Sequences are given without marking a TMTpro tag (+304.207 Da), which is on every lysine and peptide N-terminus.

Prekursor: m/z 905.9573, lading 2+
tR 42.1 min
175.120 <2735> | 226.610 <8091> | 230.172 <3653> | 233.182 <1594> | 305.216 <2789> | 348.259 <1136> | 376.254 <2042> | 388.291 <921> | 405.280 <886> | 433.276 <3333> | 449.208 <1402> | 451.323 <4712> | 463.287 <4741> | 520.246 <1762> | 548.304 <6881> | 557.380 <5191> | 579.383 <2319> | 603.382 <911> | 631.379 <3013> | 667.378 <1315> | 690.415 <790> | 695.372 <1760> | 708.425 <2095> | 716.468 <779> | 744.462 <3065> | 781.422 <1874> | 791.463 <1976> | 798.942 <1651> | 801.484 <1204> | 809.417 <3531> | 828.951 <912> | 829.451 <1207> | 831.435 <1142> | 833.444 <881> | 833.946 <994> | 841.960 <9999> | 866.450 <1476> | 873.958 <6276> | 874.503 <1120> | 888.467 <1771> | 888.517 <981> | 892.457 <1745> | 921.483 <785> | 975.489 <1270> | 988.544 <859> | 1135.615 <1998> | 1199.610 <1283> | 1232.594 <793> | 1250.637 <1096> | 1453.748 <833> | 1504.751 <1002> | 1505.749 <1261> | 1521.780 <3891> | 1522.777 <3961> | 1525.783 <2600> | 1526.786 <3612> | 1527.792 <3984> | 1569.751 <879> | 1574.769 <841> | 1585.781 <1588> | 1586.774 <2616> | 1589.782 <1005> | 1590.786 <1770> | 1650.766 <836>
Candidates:
#1 QDFNM[+15.9949]M[+15.9949]EQK	high
Intensity explained: 30%
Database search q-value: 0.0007
Protein's organism: Mus musculus
Matched peaks: 305.216 is whole tag, 405.280 is a1, 433.276 is b1, 451.323 is y1, 548.304 is b2, 579.383 is y2, 667.378 is a3, 690.415 is y3-H2O, 695.372 is b3, 708.425 is y3, 781.422 is a4, 791.463 is y4-CH4SO, 809.417 is b4, 873.958 is parent-CH4SO²⁺, 892.457 is b5-CH4SO, 1199.610 is y7-CH4SO

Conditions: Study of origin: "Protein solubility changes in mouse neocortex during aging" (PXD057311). Sample origin: Mus musculus. The sample: run type: fraction series; material: neocortex; fraction: basic pH fraction 54. Digestion protease: trypsin. Instrument: Orbitrap Exploris 480; fragmentation: HCD.